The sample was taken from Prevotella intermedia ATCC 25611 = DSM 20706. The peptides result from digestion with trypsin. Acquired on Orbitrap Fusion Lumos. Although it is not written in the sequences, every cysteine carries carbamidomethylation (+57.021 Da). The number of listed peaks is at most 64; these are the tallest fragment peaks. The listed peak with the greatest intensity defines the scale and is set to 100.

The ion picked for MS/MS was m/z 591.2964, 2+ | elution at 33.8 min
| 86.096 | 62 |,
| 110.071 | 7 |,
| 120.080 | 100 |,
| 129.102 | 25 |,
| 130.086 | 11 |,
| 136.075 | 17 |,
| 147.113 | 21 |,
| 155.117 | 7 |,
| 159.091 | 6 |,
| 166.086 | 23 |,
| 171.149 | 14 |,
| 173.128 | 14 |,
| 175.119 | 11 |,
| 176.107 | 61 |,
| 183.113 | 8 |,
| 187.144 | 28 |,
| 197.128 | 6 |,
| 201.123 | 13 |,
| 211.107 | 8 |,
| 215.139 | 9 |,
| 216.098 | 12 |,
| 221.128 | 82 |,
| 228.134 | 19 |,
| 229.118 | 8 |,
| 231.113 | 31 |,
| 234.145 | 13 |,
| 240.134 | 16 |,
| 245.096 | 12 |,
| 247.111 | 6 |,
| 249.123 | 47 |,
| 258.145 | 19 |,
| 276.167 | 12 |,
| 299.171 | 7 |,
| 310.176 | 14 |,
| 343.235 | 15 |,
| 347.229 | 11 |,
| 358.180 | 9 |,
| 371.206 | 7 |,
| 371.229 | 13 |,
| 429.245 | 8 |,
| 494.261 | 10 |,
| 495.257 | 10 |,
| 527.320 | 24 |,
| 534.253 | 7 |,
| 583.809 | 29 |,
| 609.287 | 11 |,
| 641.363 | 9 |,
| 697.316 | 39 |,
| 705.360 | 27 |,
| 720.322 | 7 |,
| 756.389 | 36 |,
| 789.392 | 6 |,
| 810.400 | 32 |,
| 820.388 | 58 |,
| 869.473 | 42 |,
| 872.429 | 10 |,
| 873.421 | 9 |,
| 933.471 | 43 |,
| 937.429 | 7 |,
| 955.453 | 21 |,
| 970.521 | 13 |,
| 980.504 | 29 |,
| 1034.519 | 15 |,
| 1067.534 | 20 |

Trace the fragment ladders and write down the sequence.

The neutral mass is 1180.578 Da for the 2+ precursor at m/z 591.2964.

The y-ion series, read from the C-terminus, with a start of 19.018 (water plus a proton):
y1 147.113: +128.095 = K
y2 234.145: +87.032 = S
y3 347.229: +113.084 = L/I
y4 494.261: +147.032 = M(+15.99)
y6 705.360: +211.099 = a gap (could be N + P, in either order)
y7 820.388: +115.028 = D
y8 933.471: +113.083 = L/I
y9 1034.519: +101.048 = T
Mass difference, last y ion to MH+: 147.07 = F

Together the steps give FTLD[gap 211.099]M(ox)LSK, with each open stretch written as its mass. L stands for leucine or isoleucine, which have the same mass.

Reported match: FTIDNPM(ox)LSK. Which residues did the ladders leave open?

NP accounts for the 211.099 gap (calc. 211.096).
Its calculated mass is 1180.580 Da, and the precursor gives 1180.578.

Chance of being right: 0.99
Interpreted peaks: 147.113 y1 | 234.145 y2 | 347.229 y3 | 494.261 y4 | 705.360 y6 | 820.388 y7 | 933.471 y8 | 1034.519 y9 | 249.123 b2 | 129.102 y1-H2O | 130.086 y1-NH3 | 527.320 y5-CH4SO | 641.363 y6-CH4SO | 756.389 y7-CH4SO | 869.473 y8-CH4SO | 970.521 y9-CH4SO | 231.113 b2-H2O | 221.128 a2 | 173.128 int. LS-CO | 183.113 int. LS-H2O | 187.144 int. TI-CO | 197.128 int. TI-H2O | 201.123 int. LS | 215.139 int. TI | 229.118 int. ID | 245.096 int. PM(ox) | 358.180 int. PM(ox)L | 86.096 imm(L/I) | 120.080 imm(F)